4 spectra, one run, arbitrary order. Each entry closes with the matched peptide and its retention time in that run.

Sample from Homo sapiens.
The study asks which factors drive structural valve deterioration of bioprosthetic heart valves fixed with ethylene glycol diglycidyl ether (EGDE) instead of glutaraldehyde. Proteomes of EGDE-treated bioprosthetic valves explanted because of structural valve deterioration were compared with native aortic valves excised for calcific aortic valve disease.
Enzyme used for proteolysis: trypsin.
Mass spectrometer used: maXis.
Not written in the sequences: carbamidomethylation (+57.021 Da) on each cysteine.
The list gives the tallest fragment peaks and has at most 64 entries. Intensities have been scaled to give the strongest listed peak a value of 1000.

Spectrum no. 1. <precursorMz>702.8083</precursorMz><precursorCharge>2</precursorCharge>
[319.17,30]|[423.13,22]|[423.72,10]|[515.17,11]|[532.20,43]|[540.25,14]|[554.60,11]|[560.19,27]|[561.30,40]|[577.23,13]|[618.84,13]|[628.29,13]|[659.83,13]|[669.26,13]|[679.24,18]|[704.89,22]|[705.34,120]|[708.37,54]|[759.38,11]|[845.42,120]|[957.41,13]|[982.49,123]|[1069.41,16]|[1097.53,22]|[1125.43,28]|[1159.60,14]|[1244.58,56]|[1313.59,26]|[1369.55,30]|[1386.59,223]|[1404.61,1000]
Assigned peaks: 319.17 (y3); 561.30 (y5); 708.37 (y6); 845.42 (y7); 982.49 (y8); 1097.53 (y9); 1244.58 (y10); 423.13 (b3); 560.19 (b4); 957.41 (b7); 540.25 (y9-H2O++); 679.24 (b5-H2O); 532.20 (a4); 1404.61 (p)
Matches:
* CFDHHFLEGSR [near certain, 99%]
RT: 14.3 min

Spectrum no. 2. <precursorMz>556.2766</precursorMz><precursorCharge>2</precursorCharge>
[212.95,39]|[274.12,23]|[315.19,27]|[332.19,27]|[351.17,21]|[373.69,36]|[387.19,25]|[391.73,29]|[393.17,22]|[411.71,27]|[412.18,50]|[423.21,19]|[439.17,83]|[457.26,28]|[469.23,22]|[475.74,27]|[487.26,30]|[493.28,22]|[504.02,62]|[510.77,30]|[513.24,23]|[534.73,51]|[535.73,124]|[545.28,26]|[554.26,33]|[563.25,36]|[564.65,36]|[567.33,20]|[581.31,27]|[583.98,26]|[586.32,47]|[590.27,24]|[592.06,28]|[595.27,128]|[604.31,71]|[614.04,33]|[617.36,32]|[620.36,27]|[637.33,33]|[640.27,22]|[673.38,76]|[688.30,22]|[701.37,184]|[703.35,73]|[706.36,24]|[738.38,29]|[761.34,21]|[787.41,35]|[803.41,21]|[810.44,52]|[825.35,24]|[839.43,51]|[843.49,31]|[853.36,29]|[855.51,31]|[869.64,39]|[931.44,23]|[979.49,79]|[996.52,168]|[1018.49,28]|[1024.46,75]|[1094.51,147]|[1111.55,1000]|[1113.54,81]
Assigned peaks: 673.38 (y5); 810.44 (y6); 996.52 (y7); 439.17 (b3); 595.27 (b4); 979.49 (y7-NH3); 274.12 (a2); 1111.55 (p)
Matches:
* DWHRPCLK [near certain, 98%]
RT: 11.7 min

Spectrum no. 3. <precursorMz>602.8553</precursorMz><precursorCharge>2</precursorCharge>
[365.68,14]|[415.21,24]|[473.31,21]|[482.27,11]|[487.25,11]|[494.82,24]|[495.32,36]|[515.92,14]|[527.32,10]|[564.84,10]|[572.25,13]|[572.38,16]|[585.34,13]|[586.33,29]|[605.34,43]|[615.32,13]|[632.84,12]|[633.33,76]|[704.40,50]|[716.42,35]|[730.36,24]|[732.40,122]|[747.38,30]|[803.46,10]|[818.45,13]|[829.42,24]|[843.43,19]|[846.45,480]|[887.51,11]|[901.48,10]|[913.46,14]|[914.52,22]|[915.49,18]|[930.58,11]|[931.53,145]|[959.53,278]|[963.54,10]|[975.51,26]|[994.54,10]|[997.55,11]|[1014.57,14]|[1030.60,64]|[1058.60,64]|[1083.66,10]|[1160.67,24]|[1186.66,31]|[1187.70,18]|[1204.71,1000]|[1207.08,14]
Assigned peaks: 473.31 (y4); 572.38 (y5); 494.82 (y8++); 633.33 (b5); 732.40 (b6); 846.45 (b7); 959.53 (b8); 1058.60 (b9); 829.42 (b7-NH3); 415.21 (b7-NH3++); 605.34 (a5); 818.45 (a7); 1030.60 (a9); 1204.71 (p)
Matches:
* TDRFLVNLVK [near certain, 99%]
RT: 24.9 min

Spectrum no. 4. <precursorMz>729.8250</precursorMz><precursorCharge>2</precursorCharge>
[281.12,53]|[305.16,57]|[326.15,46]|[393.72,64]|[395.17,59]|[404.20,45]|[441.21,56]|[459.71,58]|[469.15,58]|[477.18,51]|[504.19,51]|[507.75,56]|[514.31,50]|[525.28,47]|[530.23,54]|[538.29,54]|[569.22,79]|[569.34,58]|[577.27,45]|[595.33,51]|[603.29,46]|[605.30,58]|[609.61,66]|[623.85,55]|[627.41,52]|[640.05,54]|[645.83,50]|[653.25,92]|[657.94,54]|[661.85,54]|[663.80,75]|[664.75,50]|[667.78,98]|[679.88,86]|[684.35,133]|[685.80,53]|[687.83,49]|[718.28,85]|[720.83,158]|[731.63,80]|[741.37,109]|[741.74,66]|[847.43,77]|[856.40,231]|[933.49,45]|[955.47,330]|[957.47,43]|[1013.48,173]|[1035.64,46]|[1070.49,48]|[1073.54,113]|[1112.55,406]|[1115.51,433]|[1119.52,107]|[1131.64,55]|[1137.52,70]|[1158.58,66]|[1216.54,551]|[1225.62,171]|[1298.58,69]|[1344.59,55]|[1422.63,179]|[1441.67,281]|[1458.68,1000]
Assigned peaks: 684.35 (y5); 741.37 (y6); 856.40 (y7); 955.47 (y8); 1115.51 (y9); 1216.54 (y10); 1344.59 (y12); 504.19 (b5); 718.28 (b7); 305.16 (y2-NH3); 663.80 (y12-H2O++); 326.15 (b4-H2O); 720.83 (p-H2O++)
Matches:
* NGATCVDGFNTFR [near certain, 99%]
RT: 21.1 min